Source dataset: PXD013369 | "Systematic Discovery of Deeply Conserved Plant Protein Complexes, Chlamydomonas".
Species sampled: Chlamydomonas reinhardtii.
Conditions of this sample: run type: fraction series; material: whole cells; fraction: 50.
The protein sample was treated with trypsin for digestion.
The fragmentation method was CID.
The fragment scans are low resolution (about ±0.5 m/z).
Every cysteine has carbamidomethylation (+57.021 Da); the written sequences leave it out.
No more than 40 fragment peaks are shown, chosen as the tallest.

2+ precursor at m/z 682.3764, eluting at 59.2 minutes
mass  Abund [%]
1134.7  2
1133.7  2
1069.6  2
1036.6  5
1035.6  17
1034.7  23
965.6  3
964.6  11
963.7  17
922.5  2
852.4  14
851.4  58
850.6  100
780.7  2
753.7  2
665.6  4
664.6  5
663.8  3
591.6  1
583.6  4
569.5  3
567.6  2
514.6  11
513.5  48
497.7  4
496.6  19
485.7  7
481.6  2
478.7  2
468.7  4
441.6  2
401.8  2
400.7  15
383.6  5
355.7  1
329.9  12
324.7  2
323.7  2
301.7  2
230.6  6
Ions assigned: 513.5 [b5] | 514.6 [b5 M+1] | 583.6 [y5] | 780.7 [b8] | 850.6 [y8] | 922.5 [b10] | 963.7 [y9] | 964.6 [y9 M+1] | 1034.7 [y10] | 1035.6 [y10 M+1] | 1133.7 [y11] | 1134.7 [y11 M+1]
Proposed peptide: DNVALPGLAAFFK isolated at M+1 (confidence 90%); alternatively AQQQLNPALAPGR (confidence 5%)
Share of listed intensity explained: 56%
Neutral mass: 1362.738 Da (M+1 peak)
Order not fixed by the main ion series: D1-N2, P6-L8, F11-K13